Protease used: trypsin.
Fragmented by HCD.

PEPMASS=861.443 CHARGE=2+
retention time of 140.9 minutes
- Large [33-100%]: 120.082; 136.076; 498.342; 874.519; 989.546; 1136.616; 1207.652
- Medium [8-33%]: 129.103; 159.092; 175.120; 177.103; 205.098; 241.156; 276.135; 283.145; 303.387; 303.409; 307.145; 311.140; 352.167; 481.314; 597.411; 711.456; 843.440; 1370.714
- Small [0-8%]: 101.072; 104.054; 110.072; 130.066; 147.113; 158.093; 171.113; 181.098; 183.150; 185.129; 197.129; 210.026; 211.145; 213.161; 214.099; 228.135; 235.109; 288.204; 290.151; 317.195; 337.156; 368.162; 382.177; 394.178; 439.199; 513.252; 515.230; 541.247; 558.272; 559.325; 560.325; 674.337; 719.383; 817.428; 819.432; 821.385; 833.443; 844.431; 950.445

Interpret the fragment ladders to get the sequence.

Neutral mass 1720.871 Da (precursor m/z 861.443, 2+).

The y series is read from the C-terminus and starts from water plus a proton (19.018):
y1 175.120: +156.102 = R
y2 288.204: +113.084 = L/I
y4 498.342: +210.138 = a mass that would fit L/I + P
y5 597.411: +99.069 = V
y6 711.456: +114.045 = N
y7 874.519: +163.063 = Y
y8 989.546: +115.027 = D
y9 1136.616: +147.070 = F
y10 1207.652: +71.036 = A
y11 1370.714: +163.062 = Y
From the last y ion to the whole peptide (MH+): 351.16 = an unread stretch

The b series goes from the N-terminus, and its starting value is a proton (1.007):
b2 205.098: +204.091 = a mass that would fit F + G
b3 352.167: +147.069 = F
b4 515.230: +163.063 = Y

Together the steps give [gap 204.091]FYAFDYNV[gap 210.138]LR, with each open stretch written as its mass. Any L could be I.

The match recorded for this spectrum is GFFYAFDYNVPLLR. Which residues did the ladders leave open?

204.091: GF, 204.090 by calculation
210.138: PL, 210.137 by calculation
The whole peptide comes to 1720.861 Da, against 1720.871 measured.

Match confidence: firm
Fragment annotation: 120.082 [Imm-F] | 1136.616 [y9] | 498.342 [y4] | 1207.652 [y10] | 874.519 [y7] | 989.546 [y8] | 136.076 [Imm-Y] | 175.120 [y1] | 352.167 [b3] | 205.098 [b2] | 283.145 [int(FY-CO)] | 1370.714 [y11] | 711.456 [y6] | 177.103 [a2] | 481.314 [y4-NH3] | 311.140 [int(FY)] | 597.411 [y5] | 235.109 [int(YA)] | 211.145 [int(PL)] | 382.177 [int(FYA)] | 183.150 [int(PL-CO)] | 197.129 [int(VP)] | 288.204 [y2] | 158.093 [y1-NH3] | 515.230 [b4]